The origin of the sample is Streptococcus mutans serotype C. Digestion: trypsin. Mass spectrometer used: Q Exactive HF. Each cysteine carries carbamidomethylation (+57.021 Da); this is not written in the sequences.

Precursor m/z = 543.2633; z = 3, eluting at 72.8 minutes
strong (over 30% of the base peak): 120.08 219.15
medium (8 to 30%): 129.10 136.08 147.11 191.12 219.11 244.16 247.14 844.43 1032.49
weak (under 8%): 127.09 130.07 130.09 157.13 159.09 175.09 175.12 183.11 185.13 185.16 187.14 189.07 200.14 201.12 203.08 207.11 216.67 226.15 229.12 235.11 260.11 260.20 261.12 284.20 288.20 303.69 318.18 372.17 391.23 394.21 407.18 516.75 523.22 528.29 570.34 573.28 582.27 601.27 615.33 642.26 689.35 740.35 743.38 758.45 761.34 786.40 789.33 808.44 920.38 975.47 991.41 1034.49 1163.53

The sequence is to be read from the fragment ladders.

Precursor m/z 543.2633 at 3+ works out to 1626.768 Da neutral mass.

For the y series, read from the C-terminus and start from water plus a proton (19.018):
y1 147.11: +128.09 = K
y2 244.16: +97.05 = P
y3 391.23: +147.07 = F
y4 528.29: +137.06 = H
y5 615.33: +87.04 = S
y6 743.38: +128.05 = Q
y7 844.43: +101.05 = T
y8 975.47: +131.04 = M
y9 1032.49: +57.02 = G
y10 1163.53: +131.04 = M
Delta mass, final y ion to intact peptide (MH+): 464.25 = a gap, not read here

Series: b; read from: N-terminus; start: a proton (1.007):
b2 247.14: +246.13 = a gap consistent with F + V
b3 394.21: +147.07 = F

Joining the ladders at b 394.21 and y 1163.53: 71.04 = A

Partial sequence: <gap 246.13>FAMGMTQSHFPK.

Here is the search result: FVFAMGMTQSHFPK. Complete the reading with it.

- FV: calculated 246.137, observed 246.13
Total: 1626.769 Da calculated, 1626.768 Da from the precursor.

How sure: confident
Peak identities:
m/z 120.08: immonium F
m/z 129.10: y1-H2O
m/z 130.09: y1-NH3
m/z 147.11: y1
m/z 175.09: internal-AM-CO
m/z 189.07: internal-MG
m/z 191.12: internal-FA-CO
m/z 203.08: internal-AM
m/z 219.11: internal-FA
m/z 219.15: a2
m/z 226.15: y2-H2O
m/z 244.16: y2
m/z 247.14: b2
m/z 260.11: internal-AMG
m/z 318.18: internal-VFA
m/z 372.17: internal-SHF
m/z 391.23: y3
m/z 394.21: b3
m/z 407.18: internal-FAMG
m/z 516.75: y9++
m/z 528.29: y4
m/z 582.27: y10++
m/z 615.33: y5
m/z 743.38: y6
m/z 844.43: y7
m/z 975.47: y8
m/z 1032.49: y9
m/z 1163.53: y10